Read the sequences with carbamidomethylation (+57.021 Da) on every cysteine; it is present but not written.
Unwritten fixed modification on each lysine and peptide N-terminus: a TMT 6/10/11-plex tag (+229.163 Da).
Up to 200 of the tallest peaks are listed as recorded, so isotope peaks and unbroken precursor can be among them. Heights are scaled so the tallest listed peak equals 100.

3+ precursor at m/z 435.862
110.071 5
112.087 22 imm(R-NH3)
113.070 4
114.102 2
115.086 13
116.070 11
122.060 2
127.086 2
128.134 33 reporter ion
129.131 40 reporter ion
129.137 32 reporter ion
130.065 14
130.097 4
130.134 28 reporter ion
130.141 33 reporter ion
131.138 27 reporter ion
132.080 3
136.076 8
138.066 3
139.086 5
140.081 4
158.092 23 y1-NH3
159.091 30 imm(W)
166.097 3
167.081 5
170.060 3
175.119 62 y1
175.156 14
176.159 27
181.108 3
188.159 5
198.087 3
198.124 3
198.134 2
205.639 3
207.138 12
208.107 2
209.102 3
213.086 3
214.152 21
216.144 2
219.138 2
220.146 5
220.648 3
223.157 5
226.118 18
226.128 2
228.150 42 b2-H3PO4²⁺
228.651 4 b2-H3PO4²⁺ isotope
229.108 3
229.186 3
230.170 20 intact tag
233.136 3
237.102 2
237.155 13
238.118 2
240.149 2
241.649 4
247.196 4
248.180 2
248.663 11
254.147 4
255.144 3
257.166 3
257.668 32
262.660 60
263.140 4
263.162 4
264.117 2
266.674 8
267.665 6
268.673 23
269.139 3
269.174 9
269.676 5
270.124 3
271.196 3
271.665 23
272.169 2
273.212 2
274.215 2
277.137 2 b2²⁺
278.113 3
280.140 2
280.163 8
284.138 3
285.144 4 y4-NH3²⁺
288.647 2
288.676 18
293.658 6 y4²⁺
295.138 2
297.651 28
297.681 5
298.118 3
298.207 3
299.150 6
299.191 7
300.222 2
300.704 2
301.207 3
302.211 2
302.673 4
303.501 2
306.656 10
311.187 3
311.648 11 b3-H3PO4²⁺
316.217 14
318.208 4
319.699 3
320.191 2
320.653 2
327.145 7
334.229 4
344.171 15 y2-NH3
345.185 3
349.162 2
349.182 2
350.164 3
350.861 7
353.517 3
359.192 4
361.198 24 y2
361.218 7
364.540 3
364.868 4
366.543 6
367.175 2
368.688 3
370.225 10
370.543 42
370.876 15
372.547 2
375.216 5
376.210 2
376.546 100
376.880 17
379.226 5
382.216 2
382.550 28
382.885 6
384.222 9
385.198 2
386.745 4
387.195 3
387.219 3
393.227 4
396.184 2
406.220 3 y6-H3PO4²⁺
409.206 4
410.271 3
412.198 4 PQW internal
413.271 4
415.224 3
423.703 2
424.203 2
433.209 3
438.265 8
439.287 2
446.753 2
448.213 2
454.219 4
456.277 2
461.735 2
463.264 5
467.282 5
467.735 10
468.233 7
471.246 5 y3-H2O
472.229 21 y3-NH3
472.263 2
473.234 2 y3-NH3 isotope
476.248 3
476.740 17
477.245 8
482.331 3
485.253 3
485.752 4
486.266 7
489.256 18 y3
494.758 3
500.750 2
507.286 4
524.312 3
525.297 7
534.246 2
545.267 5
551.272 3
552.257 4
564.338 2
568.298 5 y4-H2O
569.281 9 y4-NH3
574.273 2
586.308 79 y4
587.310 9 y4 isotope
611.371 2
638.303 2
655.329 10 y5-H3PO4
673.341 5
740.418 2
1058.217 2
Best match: S(+79.97)RS(+79.97)PQWR, 0.99
PTMs: phosphorylation on S1 and phosphorylation on S3
Matched intensity: 36%
Cleavages seen: 5 of 6
Organism: Homo sapiens
Residues whose order the peaks leave open: S1-R2

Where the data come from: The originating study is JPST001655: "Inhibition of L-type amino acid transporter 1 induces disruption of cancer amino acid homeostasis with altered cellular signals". Sampled organism(s): Homo sapiens. Conditions of this sample: material: biliary tract cancer cells; strain: KKU-100; time: 30 min; extract: Fe(III)-IMAC phosphopeptide enrichment. Protease: trypsin. Which instrument? Q Exactive.